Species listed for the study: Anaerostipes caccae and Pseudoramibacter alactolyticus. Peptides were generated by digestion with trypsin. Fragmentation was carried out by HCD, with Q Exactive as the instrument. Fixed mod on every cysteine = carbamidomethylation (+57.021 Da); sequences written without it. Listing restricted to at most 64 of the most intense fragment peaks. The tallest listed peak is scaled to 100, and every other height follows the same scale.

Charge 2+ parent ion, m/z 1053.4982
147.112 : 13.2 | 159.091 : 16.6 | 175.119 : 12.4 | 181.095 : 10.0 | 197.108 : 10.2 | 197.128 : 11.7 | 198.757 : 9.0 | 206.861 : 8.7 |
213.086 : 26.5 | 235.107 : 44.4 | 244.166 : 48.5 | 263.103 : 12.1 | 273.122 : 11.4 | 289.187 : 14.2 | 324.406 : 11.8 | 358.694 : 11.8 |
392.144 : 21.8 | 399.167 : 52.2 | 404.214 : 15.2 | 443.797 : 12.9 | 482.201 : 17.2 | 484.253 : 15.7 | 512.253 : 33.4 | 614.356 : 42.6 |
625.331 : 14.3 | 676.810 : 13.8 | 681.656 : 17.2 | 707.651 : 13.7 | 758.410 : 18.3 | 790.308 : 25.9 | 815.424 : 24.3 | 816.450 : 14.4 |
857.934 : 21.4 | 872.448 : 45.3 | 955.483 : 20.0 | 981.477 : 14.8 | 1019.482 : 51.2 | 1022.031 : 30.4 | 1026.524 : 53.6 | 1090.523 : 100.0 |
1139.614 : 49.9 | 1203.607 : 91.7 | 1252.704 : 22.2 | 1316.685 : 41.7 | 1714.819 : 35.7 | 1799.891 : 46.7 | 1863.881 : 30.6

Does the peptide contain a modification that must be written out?
Yes. Modification list: oxidation on M10.

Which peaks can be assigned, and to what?
mz,ion
147.112,y1 +K
289.187,y3 +AA
404.214,y4 +D
614.356,y6 +PI
758.410,y8 +GS
815.424,y9 +G
872.448,y10 +G
1019.482,y11 +M(+15.99)
1090.523,y12 +A
1203.607,y13 +I
1316.685,y14 +I
1714.819,y17 +PDW
857.934,y17++
263.103,b2 +DF
392.144,b3 +E
790.308,b6 +PDW
955.483,y11-CH4SO
1026.524,y12-CH4SO
1139.614,y13-CH4SO
235.107,a2
213.086,internal PD
399.167,internal PDW
512.253,internal PDWI
625.331,internal PDWII
159.091,Imm-W

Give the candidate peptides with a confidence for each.
DFEPDWIIAM(+15.99)GGGSPIDAAK
Confidence: 99%